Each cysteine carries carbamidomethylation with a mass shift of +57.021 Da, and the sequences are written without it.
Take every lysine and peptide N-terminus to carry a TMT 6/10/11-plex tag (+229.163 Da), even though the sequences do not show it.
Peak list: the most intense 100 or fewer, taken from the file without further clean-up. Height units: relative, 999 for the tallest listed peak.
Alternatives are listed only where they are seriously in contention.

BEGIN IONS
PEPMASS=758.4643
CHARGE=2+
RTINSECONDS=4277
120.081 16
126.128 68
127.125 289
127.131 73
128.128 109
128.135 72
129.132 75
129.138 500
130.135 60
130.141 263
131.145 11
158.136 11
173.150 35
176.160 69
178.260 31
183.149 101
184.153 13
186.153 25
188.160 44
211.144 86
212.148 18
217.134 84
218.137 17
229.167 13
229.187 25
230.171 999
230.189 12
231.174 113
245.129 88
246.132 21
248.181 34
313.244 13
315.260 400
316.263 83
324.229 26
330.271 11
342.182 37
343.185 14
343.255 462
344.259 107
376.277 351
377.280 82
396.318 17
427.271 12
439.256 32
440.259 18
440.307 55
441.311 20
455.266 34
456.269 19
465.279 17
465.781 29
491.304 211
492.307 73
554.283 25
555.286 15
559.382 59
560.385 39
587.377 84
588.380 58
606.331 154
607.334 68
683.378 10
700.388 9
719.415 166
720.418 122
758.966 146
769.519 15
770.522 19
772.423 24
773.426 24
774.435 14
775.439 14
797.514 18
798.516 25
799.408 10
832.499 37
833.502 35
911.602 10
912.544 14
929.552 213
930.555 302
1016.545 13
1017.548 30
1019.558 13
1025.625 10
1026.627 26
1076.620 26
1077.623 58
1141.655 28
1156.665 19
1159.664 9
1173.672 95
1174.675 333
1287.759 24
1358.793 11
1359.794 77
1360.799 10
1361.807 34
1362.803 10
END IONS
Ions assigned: 376.277: y1 +K; 491.304: y2 +D; 606.331: y3 +D; 719.415: y4 +I; 832.499: y5 +I; 929.552: y6 +P; 465.279: y6++; 1076.620: y7 +F; 1173.672: y8 +P; 343.255: b1 +L; 440.307: b2 +P; 587.377: b3 +F; 797.514: b5 +PI; 1025.625: b7 +ID; 315.260: a1; 559.382: a3; 769.519: a5; 183.149: int PI-CO; 211.144: int PI; 217.134: int PF-CO; 245.129: int PF; 324.229: int PII; 342.182: int PFP; 439.256: int PIID; 455.266: int PFPI; 554.283: int PIIDD; 683.378: int PFPIID; 120.081: immonium F; 230.171: cleaved tag; 126.128: reporter ion; 127.125: reporter ion; 127.131: reporter ion; 128.128: reporter ion; 128.135: reporter ion; 129.132: reporter ion; 129.138: reporter ion; 130.135: reporter ion; 130.141: reporter ion; 131.145: reporter ion; 184.153: int PI-CO isotope; 212.148: int PI isotope; 218.137: int PF-CO isotope; 231.174: cleaved tag isotope; 246.132: int PF isotope; 316.263: a1 isotope; 343.185: int PFP isotope; 344.259: b1 isotope; 377.280: y1 isotope; 440.259: int PIID isotope; 441.311: b2 isotope; 456.269: int PFPI isotope; 492.307: y2 isotope; 555.286: int PIIDD isotope; 560.385: a3 isotope; 588.380: b3 isotope; 607.334: y3 isotope; 720.418: y4 isotope; 833.502: y5 isotope
Candidate: LPFPIIDDK
How sure: secure
Alternatives: nothing close
Modified residues: only the fixed ones; Elemental formula: C67[13C]8H120N12[15N]2O18; Intensity explained: 79%; Bond coverage: 8 of 8; Precursor neutral mass: 1514.914 Da; Residues whose order the peaks leave open: none

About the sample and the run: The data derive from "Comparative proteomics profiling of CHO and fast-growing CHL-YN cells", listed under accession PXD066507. Species sampled: Cricetulus griseus. RIPA lysis, DTT/iodoacetamide, SP3 cleanup, on-bead trypsin digestion, TMT10plex labelling, pooling, basic reversed-phase fractionation into 24 fractions; nanoLC C18 90 min gradient, Orbitrap Fusion Lumos, data-dependent top-15 HCD MS2. Sample details: tmt channels: CHO-K1-IgG cells, CHL-YN-IgG cells, lung tissue (triplicates); fraction: 24. The proteins underwent trypsin digestion. Fragmentation was carried out by HCD, with Orbitrap Fusion Lumos as the instrument.